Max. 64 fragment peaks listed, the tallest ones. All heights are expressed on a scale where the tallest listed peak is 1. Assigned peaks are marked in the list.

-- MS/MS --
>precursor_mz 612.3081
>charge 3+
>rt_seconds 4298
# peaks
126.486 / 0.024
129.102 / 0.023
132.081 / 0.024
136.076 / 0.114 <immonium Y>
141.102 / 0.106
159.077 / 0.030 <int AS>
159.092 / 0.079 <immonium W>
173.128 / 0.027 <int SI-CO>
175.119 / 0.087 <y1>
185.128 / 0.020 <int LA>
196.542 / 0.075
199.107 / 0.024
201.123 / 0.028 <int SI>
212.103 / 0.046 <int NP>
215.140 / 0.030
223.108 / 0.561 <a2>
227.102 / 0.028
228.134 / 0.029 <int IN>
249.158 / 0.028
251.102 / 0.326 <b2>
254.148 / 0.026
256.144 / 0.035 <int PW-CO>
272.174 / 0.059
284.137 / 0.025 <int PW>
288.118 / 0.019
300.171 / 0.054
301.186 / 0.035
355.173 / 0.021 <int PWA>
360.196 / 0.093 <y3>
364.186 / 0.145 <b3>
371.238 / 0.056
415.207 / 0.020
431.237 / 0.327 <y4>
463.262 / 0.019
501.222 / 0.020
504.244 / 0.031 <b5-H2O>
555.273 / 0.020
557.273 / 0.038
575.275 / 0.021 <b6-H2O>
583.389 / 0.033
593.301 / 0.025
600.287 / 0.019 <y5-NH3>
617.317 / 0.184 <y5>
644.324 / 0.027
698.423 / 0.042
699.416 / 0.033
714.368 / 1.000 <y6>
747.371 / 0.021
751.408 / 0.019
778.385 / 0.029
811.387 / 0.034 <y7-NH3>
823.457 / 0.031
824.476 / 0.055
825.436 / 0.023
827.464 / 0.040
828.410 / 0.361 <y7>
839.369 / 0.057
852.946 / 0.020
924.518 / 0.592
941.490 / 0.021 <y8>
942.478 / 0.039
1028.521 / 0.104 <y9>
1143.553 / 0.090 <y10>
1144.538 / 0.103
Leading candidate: SYLASAVDSINPWAANR
Assignment confidence: firm
Runners-up: none in contention
Modifications: none | Formula: C81H123N23O26 | Theoretical neutral mass: 1833.9010 Da | Error: +0.8 ppm | Bond coverage: 11 of 16 | Protein match: DDHD domain-containing protein (SMACR_06163, A0A8S8ZV83) | Neutral mass: 1833.902 Da | Residues the ladder does not order: S1-Y2, A4-V7, A15-N16
Probable second peptide in the scan: IWPEDLVPVR (2+, m/z 612.34): b2 = 300.171, y3 = 371.238, y5 = 583.389, y6 = 698.423, y7 = 827.464, y8 = 924.518

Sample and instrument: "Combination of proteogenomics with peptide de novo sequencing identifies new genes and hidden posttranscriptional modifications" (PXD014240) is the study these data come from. Species: Sordaria macrospora. The sample: strain: R19027 (wild type); genotype: wild type; genome: PRJNA391581; material: mycelium; time: 7 days; medium: BMM liquid medium; method: trypsin digestion, pH 8. The peptides come from proteins digested with trypsin.